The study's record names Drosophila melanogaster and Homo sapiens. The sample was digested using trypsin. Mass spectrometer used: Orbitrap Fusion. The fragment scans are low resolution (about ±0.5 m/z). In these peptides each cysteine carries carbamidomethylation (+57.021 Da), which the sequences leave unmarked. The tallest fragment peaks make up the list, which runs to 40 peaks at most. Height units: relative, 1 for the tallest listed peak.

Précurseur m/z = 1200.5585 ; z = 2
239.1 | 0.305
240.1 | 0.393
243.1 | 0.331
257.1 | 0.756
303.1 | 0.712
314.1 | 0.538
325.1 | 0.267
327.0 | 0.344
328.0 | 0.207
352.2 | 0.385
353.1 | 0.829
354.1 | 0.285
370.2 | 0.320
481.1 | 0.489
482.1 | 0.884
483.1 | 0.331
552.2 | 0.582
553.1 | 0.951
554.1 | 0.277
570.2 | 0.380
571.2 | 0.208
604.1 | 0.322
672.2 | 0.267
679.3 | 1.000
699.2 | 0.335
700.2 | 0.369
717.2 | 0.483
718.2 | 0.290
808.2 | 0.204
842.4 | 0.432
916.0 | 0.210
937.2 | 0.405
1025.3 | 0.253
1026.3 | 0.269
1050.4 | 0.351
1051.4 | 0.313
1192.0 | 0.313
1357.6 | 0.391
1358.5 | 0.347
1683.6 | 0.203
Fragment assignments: 239.1: b(2)-H2O; 240.1: b(2)-NH3; 257.1: b(2); 303.1: y(2); 352.2: b(3)-H2O; 353.1: b(3)-NH3; 354.1: b(3)-NH3 iso1; 370.2: b(3); 481.1: b(4)-H2O; 482.1: b(4)-NH3; 483.1: b(4)-NH3 iso1; 552.2: b(5)-H2O; 553.1: b(5)-NH3; 554.1: b(5)-NH3 iso1; 570.2: b(5); 679.3: y(5); 699.2: b(6)-H2O; 700.2: b(6)-NH3; 717.2: b(6); 718.2: b(6) iso1; 808.2: y(6); 842.4: y(14)²⁺; 916.0: y(15)²⁺; 937.2: y(7); 1025.3: b(9)-H2O; 1026.3: b(9)-NH3; 1050.4: y(8); 1192.0: parent-H2O²⁺; 1357.6: y(11); 1358.5: y(11) iso1; 1683.6: y(14)
First choice: QQIEAFPNDPPILEETCDQR
Chance of being right: 0.99
Not ruled out: n/a
Mods: only the fixed ones | Molecular formula: C102H158N28O37S | Theoretical neutral mass: 2399.1063 Da | Precursor mass error: -1.6 ppm | Intensity explained: 83% | Bond coverage: 10 of 19